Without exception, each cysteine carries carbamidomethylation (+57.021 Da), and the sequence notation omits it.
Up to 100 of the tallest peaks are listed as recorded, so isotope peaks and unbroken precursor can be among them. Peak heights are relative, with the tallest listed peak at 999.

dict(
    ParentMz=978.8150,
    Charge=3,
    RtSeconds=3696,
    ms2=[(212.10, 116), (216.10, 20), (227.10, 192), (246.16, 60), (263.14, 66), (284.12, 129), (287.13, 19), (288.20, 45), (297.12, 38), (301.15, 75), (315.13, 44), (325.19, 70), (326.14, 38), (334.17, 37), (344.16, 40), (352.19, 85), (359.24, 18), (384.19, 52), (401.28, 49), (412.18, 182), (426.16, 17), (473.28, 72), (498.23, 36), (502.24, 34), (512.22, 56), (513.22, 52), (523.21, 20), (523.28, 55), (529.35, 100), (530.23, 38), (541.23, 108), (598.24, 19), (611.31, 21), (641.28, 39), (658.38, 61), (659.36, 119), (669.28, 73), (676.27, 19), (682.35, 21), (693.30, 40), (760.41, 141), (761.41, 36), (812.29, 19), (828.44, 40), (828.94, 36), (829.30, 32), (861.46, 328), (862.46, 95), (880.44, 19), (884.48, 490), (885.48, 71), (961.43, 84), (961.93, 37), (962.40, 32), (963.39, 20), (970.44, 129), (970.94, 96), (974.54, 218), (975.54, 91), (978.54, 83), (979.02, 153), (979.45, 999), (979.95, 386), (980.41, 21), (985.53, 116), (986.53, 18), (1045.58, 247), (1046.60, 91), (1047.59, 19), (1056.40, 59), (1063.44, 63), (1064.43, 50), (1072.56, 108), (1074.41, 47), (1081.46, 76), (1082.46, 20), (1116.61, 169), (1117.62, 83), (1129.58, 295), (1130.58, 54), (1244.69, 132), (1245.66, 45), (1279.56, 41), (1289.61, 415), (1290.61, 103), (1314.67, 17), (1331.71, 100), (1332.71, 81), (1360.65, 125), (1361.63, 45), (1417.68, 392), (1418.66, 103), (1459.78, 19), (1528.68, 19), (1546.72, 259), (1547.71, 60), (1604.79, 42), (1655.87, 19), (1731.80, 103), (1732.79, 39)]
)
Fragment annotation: 861.46 (y7); 1045.58 (y9); 974.54 (y8); 1116.61 (y10); 760.41 (y6); 1244.69 (y11); 659.36 (y5); 1331.71 (y12); 862.46 (y7 isotope); 975.54 (y8 isotope); 1117.62 (y10 isotope); 1332.71 (y12 isotope); 1081.46 (b10); 473.28 (y4); 325.19 (int(PNL)); 1063.44 (b10-H2O); 246.16 (y2); 512.22 (b5-H2O); 523.28 (int(PTPNL)); 1279.56 (b12); 828.44 (y15++); 344.16 (b4); 693.30 (b6); 326.14 (b4-H2O); 530.23 (b5); 828.94 (y15++ isotope); 502.24 (a5); 962.40 (b9-H2O); 611.31 (int(PNLSQA)); 1082.46 (b10 isotope); 1655.87 (y15); 676.27 (b6-NH3); 287.13 (int(SQA)); 359.24 (y3); 1314.67 (y12-NH3)
Proposed peptide: AGNTWYTDATPTPNLSQAALTTWNIAR
Probability: 99%
Mods: none
Elemental formula: C130H196N36O42
Precursor error: -2.6 ppm
Explained intensity: 28%
Cleavages seen: 16 of 26
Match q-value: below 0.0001
From protein: Penicillin acylase family protein (MXAN_2906, Q1D8A6)
Residues: 417-443
Order not shown by the fragments: A1-T4, T7-T10, P11-T12, P13-L15, A26-R27

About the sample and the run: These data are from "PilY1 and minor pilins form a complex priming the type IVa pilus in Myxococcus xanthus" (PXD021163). Sample origin: Myxococcus xanthus DK 1622. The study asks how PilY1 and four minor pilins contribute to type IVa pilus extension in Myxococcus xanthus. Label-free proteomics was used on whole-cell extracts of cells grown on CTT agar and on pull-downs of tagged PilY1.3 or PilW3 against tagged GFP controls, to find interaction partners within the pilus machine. Sample conditions: strain: DK1622 derivative. Protease used: trypsin. The instrument used was Q Exactive.